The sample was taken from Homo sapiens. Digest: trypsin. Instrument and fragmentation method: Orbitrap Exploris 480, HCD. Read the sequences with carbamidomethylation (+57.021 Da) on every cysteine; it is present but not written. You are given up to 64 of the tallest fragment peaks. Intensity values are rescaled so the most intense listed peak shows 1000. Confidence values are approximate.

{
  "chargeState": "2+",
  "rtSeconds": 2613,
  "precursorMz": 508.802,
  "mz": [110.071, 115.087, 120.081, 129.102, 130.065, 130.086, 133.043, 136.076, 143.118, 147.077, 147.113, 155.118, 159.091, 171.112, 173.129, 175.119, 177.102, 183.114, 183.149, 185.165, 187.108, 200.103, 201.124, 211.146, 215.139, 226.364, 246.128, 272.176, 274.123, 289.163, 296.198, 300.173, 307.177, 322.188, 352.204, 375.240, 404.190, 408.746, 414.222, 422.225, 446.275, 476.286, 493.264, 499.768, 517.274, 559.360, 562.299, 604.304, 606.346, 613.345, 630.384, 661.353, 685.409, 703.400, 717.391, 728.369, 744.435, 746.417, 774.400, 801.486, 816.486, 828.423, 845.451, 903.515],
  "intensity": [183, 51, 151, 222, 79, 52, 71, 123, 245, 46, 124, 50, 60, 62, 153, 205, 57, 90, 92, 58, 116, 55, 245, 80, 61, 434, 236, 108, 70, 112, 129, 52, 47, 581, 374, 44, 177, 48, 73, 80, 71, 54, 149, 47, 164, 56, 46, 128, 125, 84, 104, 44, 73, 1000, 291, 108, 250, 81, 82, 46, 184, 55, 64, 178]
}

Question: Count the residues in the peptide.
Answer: The peptide has 10 residues.

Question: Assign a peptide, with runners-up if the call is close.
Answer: LSLPLASTSK [very high, 99%]

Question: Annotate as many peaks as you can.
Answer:
y1	147.113
y4	422.225
y5	493.264
y6	606.346
y7	703.400
y7^2+	352.204
y8	816.486
y8^2+	408.746
y9	903.515
b2	201.124
y1-H2O	129.102
y1-NH3	130.086
b2-H2O	183.114
b3-H2O	296.198
a2	173.129

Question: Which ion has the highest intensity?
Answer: That's y7 at m/z 703.400, in other words the last 7 residues (PLASTSK), charge 1+.